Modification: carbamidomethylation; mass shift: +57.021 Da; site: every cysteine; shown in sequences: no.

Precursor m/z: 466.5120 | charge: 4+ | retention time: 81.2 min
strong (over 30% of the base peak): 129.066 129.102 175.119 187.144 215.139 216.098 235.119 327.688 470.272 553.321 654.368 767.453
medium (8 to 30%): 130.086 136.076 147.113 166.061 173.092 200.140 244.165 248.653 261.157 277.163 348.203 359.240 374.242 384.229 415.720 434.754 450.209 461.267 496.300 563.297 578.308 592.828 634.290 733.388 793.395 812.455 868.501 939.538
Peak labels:
- 175.119: y1 +R
- 359.240: y3 +AI
- 496.300: y4 +H
- 248.653: y4++
- 553.321: y5 +G
- 277.163: y5++
- 654.368: y6 +T
- 327.688: y6++
- 767.453: y7 +L
- 384.229: y7++
- 868.501: y8 +T
- 434.754: y8++
- 939.538: y9 +A
- 470.272: y9++
- 216.098: b2 +TN
- 450.209: b4 +PH
- 563.297: b5 +I
- 461.267: y9-H2O++
- 793.395: b7-H2O
- 173.092: AT internal
- 187.144: TI-CO internal
- 215.139: TI internal
- 235.119: PH internal
- 348.203: PHI internal
Top candidate: TNPHIFTIATLTGHAIR (near certain)
Chemical formula: C84H135N25O23
Precursor error: +1.4 ppm
Bonds covered: 11 of 16
Source protein: Cytosol aminopeptidase domain-containing protein (NEMVEDRAFT_v1g189660, A7SGM8)
Location: 370-386
Species: Nematostella vectensis
Observed mass: 1862.019 Da

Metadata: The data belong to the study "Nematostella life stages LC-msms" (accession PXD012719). Species of origin: Nematostella vectensis. The peptides result from digestion with trypsin. Tandem mass spectra were obtained on Q Exactive by means of HCD fragmentation.